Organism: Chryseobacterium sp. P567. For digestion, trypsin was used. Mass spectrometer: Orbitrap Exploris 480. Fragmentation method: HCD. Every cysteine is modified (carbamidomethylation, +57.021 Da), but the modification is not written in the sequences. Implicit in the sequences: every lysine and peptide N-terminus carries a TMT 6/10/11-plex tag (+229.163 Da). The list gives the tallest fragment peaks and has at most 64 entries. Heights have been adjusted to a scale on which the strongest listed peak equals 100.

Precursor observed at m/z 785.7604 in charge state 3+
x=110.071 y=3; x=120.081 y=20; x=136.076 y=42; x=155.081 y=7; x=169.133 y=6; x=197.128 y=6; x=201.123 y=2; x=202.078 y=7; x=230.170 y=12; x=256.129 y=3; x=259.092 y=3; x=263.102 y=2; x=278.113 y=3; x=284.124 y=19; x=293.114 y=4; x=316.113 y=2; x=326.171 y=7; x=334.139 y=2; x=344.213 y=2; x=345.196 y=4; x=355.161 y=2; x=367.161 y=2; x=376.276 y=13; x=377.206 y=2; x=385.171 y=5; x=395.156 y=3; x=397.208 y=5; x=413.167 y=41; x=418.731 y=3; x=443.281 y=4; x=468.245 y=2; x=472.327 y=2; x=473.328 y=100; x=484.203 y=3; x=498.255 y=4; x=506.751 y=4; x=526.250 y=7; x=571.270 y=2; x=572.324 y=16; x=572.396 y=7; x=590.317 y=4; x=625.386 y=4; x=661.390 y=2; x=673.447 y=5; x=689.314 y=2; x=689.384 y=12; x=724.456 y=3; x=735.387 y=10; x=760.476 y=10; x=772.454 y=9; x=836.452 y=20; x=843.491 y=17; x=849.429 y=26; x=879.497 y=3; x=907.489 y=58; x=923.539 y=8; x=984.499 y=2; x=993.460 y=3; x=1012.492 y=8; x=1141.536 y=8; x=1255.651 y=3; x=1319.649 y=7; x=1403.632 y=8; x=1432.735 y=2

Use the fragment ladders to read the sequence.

Neutral mass 2354.259 Da (precursor m/z 785.7604, 3+).

y ladder from the C-terminus, baseline water + proton = 19.018:
y1 376.276: +357.258 = K(+229.16)
y2 473.328: +97.052 = P
y3 572.396: +99.068 = V
y4 673.447: +101.051 = T
y5 760.476: +87.029 = S
y6 923.539: +163.063 = Y
Step from the last y ion to MH+: 1431.73 = a gap (residues unknown)

The b series is read from the N-terminus and starts from a proton (1.007):
b1 377.206: +376.199 = M(+15.99) with the terminal +229.16
b3 590.317: +213.111 = a gap that may be G + R, or N + V (this step gives no order)
b4 689.384: +99.067 = V
b5 836.452: +147.068 = F
b6 907.489: +71.037 = A
b(n) 1319.649: +412.160 = a gap (residues unknown)
b(n) 1432.735: +113.086 = L/I

So far the sequence reads M[+15.9949]<gap 213.111>VFA<gap 412.160>LYSTVPK, with masses in place of the unread parts. Each L may be isoleucine.

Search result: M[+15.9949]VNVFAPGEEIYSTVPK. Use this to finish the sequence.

VN weighs 213.111, for the gap of 213.111.
PGEE weighs 412.159, for the gap of 412.160.
The whole peptide comes to 2354.260 Da, against 2354.259 measured.

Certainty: 0.99
Ions assigned:
120.08: imm(F)
136.08: imm(Y)
155.08: internal PG
169.13: internal VP-CO
197.13: internal VP
201.12: internal TV
230.17: tag ion
259.09: internal EE
284.12: internal PGE
316.11: internal GEE
355.16: internal APGE
376.28: y1
377.21: b1
413.17: internal PGEE
473.33: y2
526.25: internal PGEEI
572.40: y3
590.32: b3
625.39: b4-CH4SO
661.39: a4
673.45: y4
689.31: internal PGEEIY
689.38: b4
760.48: y5
772.45: b5-CH4SO
836.45: b5
843.49: b6-CH4SO
879.50: a6
907.49: b6
923.54: y6
1255.65: b10-CH4SO
1319.65: b10
1432.74: b11